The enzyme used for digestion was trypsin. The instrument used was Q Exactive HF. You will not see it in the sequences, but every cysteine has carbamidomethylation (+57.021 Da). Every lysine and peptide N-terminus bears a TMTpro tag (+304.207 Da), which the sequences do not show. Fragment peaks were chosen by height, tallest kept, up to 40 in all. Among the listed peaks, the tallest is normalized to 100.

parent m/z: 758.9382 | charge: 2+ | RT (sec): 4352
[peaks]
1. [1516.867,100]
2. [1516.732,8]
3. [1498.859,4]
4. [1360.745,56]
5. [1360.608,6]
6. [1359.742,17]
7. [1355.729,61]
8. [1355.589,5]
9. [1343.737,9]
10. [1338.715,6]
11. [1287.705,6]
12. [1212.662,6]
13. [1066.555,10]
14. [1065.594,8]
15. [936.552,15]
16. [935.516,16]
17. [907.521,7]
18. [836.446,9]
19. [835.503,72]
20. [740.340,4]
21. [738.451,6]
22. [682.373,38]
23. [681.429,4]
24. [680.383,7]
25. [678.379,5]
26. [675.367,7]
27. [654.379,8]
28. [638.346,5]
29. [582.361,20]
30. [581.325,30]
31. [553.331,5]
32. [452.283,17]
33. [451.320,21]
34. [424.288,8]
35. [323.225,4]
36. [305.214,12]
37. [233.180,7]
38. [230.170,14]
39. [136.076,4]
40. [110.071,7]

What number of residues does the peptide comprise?
8 residues.

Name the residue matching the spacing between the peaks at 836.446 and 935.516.
A difference of 99.070 is observed; it matches valine (V), residue mass 99.068.

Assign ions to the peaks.
1516.867,precursor
835.503,y5
682.373,b3
581.325,b2
451.320,y1
582.361,y2
452.283,b1
935.516,b6
936.552,y6
305.214,tag ion
1066.555,b7
836.446,b5
654.379,a3
1065.594,y7
424.288,a1
907.521,a6
738.451,y4
553.331,a2
681.429,y3

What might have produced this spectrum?
FETPGVMK
Probability: 99%
Other contenders: none

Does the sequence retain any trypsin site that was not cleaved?
No, none.

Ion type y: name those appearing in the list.
y1, y2, y3, y4, y5, y6 and y7.

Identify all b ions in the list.
b1, b2, b3, b5, b6 and b7.

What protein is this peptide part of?
2-oxoglutarate dehydrogenase-like, mitochondrial (Ogdhl, D3ZQD3), residues 225 to 232.